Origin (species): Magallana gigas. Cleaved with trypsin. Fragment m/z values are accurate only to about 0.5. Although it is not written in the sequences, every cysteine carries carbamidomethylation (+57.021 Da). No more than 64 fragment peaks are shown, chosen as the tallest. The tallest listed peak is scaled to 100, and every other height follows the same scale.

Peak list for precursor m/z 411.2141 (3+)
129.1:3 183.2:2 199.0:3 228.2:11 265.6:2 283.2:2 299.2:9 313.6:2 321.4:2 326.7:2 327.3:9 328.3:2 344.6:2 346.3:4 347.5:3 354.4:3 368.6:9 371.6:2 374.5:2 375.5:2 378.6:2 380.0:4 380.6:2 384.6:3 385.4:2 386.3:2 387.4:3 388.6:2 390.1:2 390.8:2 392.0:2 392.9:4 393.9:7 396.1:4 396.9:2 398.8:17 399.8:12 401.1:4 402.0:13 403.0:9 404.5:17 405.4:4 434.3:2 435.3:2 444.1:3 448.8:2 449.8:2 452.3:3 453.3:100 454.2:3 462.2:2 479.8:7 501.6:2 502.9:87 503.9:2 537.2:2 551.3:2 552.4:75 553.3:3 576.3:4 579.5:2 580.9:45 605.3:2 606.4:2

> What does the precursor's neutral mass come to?
From (m/z − 1.00728) × 3 we get 1230.620 Da.

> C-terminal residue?
K = lysine.

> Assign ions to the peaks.
b3 = 228.2 | a4 = 299.2 | b4 = 327.3 | y10^3 = 368.6 | y7^2 = 404.5 | y8^2 = 453.3 | y9^2 = 502.9 | y10^2 = 552.4 | y11^2 = 580.9

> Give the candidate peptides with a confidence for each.
AGVVPDRDSSTK
Estimated probability: 99%
Competing matches: none

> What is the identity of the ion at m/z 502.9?
m/z: 502.9 | Ion: y9^2 | Description: the last 9 residues (VPDRDSSTK), charge 2+

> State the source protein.
28S ribosomal protein S27, mitochondrial (CGI_10027880, K1QR99), residues 264 to 275; the same sequence is also encoded elsewhere (other genes: 1).

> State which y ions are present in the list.
y7, y8, y9, y10 and y11.